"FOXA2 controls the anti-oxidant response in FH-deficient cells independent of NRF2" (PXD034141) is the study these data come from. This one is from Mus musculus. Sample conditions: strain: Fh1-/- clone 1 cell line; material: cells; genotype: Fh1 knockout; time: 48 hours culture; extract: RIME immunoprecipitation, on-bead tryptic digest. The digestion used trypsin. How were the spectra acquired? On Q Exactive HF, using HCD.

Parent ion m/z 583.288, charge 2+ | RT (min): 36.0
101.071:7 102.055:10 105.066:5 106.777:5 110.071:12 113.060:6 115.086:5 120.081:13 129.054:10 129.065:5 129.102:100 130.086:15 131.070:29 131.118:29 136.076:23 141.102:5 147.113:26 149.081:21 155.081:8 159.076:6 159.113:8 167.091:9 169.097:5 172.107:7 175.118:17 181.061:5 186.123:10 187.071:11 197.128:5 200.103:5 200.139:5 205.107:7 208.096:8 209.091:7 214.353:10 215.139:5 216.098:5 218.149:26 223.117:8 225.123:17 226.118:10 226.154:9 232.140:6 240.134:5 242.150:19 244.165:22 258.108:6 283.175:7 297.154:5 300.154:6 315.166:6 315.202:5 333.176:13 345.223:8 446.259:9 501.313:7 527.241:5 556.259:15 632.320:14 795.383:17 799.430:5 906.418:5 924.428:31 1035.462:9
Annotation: 147.113 y1, 218.149 y2, 333.176 y3, 446.259 y4, 632.320 y6, 795.383 y7, 924.428 y8, 242.150 b2, 129.102 y1-H2O, 130.086 y1-NH3, 200.139 y2-H2O, 315.166 y3-H2O, 906.418 y8-H2O, 1035.462 y9-NH3, 225.123 b2-NH3, 300.154 internal GEL, 101.071 imm(Q), 102.055 imm(E), 136.076 imm(Y)
Interpretation: IQEYGELDAK - 0.99
PTMs: none
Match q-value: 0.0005
From protein: Protein SDA1 homolog (Sdad1, Q80UZ2)
Location: 464-473
Neutral mass: 1164.561 Da
Order not shown by the fragments: I1-Q2, G5-E6